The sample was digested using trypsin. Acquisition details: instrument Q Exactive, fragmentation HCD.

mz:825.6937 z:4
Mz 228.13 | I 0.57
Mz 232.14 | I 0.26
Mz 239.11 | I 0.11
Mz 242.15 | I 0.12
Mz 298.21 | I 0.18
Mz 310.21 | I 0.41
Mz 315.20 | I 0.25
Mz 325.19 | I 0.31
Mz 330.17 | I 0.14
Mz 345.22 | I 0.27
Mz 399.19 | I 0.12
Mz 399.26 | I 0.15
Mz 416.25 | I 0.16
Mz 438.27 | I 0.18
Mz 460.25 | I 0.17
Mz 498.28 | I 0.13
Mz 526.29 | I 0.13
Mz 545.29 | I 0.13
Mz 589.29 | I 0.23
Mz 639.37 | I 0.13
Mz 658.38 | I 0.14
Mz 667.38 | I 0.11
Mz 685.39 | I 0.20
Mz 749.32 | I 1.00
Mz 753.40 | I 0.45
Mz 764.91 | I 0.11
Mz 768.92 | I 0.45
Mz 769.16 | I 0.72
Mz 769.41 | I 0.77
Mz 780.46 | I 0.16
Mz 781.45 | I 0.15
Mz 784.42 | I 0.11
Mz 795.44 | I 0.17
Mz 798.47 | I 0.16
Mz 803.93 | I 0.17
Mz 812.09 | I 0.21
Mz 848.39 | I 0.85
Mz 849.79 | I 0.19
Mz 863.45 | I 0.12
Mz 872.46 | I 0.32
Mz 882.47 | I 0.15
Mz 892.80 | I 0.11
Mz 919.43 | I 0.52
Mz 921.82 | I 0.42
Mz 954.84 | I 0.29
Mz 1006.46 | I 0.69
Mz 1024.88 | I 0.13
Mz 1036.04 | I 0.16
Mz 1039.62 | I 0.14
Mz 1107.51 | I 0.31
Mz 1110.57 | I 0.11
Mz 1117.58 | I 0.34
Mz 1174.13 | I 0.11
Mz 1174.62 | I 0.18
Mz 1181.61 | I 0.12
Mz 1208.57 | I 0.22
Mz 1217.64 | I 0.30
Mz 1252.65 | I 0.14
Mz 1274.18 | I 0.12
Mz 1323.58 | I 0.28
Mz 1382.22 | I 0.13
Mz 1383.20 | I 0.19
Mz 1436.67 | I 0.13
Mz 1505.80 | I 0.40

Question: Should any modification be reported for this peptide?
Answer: Negative.

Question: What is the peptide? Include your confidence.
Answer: INPLVSELSLYDLVHTPGVAADLSHIETPAK (near certain)

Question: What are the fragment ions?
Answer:
mz,ion
315.20,y3+
416.25,y4+
545.29,y5+
658.38,y6+
795.44,y7+
882.47,y8+
498.28,y9++
1110.57,y10+
1181.61,y11+
1252.65,y12+
1505.80,y15+
803.93,y16++
872.46,y17++
1036.04,y20++
1117.58,y21++
1174.13,y22++
1217.64,y23++
812.09,y23+++
1274.18,y24++
849.79,y24+++
892.80,y25+++
1382.22,y26++
921.82,y26+++
954.84,y27+++
1024.88,y29+++
768.92,y29++++
228.13,b2+
325.19,b3+
438.27,b4+
863.45,y17-H2O++
242.15,int. VAA
310.21,int. PLV
330.17,int. SEL
399.19,int. ETPA
526.29,int. PLVSE
639.37,int. PLVSEL
1174.62,y22++ isotope